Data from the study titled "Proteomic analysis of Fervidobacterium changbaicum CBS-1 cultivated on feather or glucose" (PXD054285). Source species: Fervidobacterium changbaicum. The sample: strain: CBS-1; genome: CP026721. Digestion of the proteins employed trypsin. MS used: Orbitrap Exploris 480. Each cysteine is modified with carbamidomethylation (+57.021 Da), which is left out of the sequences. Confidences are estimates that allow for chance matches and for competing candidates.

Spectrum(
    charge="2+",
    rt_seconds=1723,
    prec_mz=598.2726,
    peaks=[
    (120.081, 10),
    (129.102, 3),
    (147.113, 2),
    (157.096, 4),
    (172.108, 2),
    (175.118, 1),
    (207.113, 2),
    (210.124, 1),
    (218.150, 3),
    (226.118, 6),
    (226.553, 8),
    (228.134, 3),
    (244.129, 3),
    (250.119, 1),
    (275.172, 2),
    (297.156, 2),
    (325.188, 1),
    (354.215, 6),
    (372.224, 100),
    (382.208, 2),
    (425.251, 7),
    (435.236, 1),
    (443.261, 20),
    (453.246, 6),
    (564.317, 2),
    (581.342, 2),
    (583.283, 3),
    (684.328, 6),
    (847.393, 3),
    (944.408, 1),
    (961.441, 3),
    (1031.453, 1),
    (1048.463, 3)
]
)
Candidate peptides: {"FSNYTSGTYR": "90%"}
PTMs: none; Monoisotopic mass: 1194.5306 Da; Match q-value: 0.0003; Source protein: Carboxypeptidase regulatory-like domain-containing protein (CBS1_04235, A0ABX5QRC4); Observed mass: 1194.531 Da; Order not shown by the fragments: S6-Y9
Interpreted peaks:
| m/z | ion |
|---|---|
| 120.081 | imm F |
| 175.118 | y1 |
| 207.113 | a2 |
| 583.283 | y5 |
| 684.328 | y6 |
| 847.393 | y7 |
| 944.408 | y8-NH3 |
| 961.441 | y8 |
| 1048.463 | y9 |